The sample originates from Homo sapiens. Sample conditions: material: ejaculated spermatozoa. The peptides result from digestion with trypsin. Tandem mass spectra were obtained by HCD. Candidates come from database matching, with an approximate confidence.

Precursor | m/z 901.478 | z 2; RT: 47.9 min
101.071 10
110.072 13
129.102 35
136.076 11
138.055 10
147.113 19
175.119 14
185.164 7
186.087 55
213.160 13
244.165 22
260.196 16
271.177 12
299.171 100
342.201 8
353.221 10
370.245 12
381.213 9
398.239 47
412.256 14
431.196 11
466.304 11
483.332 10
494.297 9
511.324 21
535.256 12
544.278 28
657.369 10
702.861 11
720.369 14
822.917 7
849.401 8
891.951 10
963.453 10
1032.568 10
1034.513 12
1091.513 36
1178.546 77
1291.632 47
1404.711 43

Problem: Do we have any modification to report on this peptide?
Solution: Yes. What should be reported: carbamidomethylation on C14.

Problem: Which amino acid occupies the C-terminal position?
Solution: Lysine [K].

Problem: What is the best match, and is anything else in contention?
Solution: ANLVLLSGANEGKC[Carbamidomethyl]DLK
Estimated probability: 0.99

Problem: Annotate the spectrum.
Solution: 129.102 y1-H2O, 147.113 y1, 185.164 int LV-CO, 186.087 b2, 213.160 int LV, 260.196 y2, 271.177 a3, 299.171 b3, 370.245 a4, 381.213 b4-NH3, 398.239 b4, 483.332 a5, 494.297 b5-NH3, 511.324 b5, 535.256 y4, 702.861 y13++, 720.369 y6, 963.453 y8, 1091.513 y10, 1178.546 y11, 1291.632 y12, 1404.711 y13